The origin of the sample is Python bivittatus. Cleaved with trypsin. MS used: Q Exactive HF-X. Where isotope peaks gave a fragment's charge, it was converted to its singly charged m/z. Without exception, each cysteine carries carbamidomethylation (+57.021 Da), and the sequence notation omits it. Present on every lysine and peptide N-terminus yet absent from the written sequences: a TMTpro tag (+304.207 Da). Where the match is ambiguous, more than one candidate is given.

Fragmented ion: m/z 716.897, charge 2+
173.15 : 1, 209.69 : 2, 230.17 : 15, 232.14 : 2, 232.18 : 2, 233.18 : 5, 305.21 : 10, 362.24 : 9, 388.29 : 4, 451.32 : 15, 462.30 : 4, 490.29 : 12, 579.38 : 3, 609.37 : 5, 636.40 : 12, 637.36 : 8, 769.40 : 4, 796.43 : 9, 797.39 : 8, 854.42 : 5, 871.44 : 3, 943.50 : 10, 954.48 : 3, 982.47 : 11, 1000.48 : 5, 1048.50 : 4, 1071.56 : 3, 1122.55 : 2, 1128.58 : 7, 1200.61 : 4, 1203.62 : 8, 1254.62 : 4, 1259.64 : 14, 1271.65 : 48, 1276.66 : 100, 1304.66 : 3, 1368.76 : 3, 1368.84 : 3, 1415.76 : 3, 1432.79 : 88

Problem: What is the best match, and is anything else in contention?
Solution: GQFCGQK - 0.99

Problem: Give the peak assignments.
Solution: 451.32 = y1, 579.38 = y2, 636.40 = y3, 796.43 = y4, 943.50 = y5, 1071.56 = y6, 362.24 = b1, 490.29 = b2, 637.36 = b3, 797.39 = b4, 854.42 = b5, 982.47 = b6, 462.30 = a2, 609.37 = a3, 769.40 = a4, 954.48 = a6, 1432.79 = prec, 305.21 = intact tag

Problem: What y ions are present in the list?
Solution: y1, y2, y3, y4, y5 and y6.

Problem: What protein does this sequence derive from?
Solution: Complement C1s subcomponent isoform X1 (C1S, A0A9F5MVR9), residues 116 to 122 (shared; other genes: 2).